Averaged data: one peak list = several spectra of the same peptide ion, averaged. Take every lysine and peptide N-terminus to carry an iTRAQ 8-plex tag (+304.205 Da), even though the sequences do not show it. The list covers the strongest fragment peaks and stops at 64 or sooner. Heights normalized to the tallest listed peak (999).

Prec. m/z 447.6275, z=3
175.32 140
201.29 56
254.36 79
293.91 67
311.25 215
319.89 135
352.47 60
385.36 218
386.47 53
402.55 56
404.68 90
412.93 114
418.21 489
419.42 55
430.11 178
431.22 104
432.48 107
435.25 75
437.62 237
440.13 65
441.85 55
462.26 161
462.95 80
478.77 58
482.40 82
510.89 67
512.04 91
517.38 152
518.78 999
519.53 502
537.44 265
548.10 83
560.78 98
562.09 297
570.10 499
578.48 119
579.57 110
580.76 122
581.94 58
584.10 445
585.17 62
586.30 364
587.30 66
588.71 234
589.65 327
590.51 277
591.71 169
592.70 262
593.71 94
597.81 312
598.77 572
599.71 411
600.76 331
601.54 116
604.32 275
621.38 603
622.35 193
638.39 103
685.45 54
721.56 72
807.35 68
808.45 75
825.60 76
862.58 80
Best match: LVSVPRPIR
ID confidence: near certain
Modified residues: only the fixed ones | Elemental formula: C54[13C]7H109N18[15N]O14 | Intensity explained: 23% | Bond coverage: 6 of 8 | From protein: Ferredoxin--nitrite reductase, chloroplastic (NIR1, Q39161) | Residues whose order the peaks leave open: P5-R6, P7-I8
Peak annotations:
319.89	y5^2+
352.47	b4^2+
385.36	y3
386.47	y3 iso1
412.93	y7^2+
418.21	b1
441.85	precursor-18^3+
462.26	y8^2+
478.77	b6^2+
517.38	b2
584.10	b8^2+
586.30	b3-18
587.30	b3-18 iso1
604.32	b3
638.39	y5
685.45	b4-18

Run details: Biological source: Arabidopsis thaliana. Which fragmentation method? CID. The fragment scans are low resolution (about ±0.5 m/z).